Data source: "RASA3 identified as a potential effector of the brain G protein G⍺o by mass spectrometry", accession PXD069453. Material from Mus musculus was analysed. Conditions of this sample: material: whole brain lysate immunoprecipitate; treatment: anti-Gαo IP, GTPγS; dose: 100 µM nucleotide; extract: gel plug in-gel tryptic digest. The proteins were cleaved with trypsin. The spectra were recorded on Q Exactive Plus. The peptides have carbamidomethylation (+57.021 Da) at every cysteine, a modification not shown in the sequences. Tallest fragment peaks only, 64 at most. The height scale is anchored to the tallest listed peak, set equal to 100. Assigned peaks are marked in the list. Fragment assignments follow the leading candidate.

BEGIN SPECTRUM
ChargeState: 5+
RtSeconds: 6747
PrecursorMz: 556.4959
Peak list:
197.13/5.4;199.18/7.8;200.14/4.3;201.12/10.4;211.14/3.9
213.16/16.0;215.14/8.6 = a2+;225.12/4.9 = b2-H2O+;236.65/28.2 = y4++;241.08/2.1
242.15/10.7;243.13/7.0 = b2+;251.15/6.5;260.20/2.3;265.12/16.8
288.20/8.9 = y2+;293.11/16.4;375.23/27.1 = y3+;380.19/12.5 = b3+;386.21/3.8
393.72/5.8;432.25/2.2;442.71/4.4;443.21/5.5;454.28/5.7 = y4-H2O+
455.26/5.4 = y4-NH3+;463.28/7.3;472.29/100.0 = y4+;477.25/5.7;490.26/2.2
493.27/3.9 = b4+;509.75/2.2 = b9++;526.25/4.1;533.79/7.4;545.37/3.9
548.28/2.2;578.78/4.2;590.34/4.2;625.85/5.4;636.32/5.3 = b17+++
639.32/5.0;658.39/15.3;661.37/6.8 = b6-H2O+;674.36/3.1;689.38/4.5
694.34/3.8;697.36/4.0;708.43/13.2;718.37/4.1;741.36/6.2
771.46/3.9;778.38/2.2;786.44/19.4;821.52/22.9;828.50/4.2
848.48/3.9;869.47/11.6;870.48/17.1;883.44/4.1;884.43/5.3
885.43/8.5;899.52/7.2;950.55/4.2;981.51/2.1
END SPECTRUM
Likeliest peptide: LEHLSVSHN(deam)HLTTLHGELSSLPSLR - likely
Measured neutral mass: 2777.443 Da